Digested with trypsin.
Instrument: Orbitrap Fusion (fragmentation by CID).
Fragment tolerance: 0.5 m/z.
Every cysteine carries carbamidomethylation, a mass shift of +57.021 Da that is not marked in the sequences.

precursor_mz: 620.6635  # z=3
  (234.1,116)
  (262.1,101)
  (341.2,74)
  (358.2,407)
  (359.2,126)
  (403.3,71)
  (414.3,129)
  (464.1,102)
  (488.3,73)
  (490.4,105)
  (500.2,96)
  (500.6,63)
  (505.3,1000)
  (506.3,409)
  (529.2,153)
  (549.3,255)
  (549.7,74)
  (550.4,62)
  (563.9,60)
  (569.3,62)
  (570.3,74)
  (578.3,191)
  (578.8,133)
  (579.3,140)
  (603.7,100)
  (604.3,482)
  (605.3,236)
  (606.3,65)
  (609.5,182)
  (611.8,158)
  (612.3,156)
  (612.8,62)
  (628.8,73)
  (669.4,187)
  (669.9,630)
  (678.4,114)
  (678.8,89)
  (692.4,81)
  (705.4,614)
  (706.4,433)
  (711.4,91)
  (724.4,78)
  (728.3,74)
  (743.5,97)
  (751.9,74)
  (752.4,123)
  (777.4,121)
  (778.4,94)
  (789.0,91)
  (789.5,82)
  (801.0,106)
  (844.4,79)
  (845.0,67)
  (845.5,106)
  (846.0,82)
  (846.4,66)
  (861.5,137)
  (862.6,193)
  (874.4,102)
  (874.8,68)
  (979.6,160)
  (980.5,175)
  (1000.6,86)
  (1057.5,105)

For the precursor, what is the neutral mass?
(m/z − 1.00728) × 3 = 1858.969 Da.

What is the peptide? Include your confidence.
GNLENSLTGLGVTVFPNK
Chance of being right: 99%

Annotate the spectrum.
358.2 [y3]; 505.3 [y4]; 604.3 [y5]; 705.4 [y6]; 861.5 [y8]; 845.0 [y16++]; 414.3 [b4]; 728.3 [b7]; 529.2 [b11++]; 578.3 [b12++]; 628.8 [b13++]; 678.4 [b14++]; 751.9 [b15++]; 341.2 [y3-NH3]; 844.4 [y8-NH3]; 711.4 [b7-NH3]; 569.3 [b12-H2O++]; 669.4 [b14-H2O++]; 500.2 [b10++ or a5]; 359.2 [y3 iso1]; 506.3 [y4 iso1]; 605.3 [y5 iso1]

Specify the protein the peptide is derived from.
Dihydrolipoyl dehydrogenase (AB1Y20_010686, A0AB34IQE0), residues 136 to 153.

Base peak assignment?
Ion y4 is the peak at m/z 505.3: the last 4 residues (FPNK), charge 1+.

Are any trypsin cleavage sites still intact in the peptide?
There are none.

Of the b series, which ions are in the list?
b4, b7, b11, b12, b13, b14 and b15.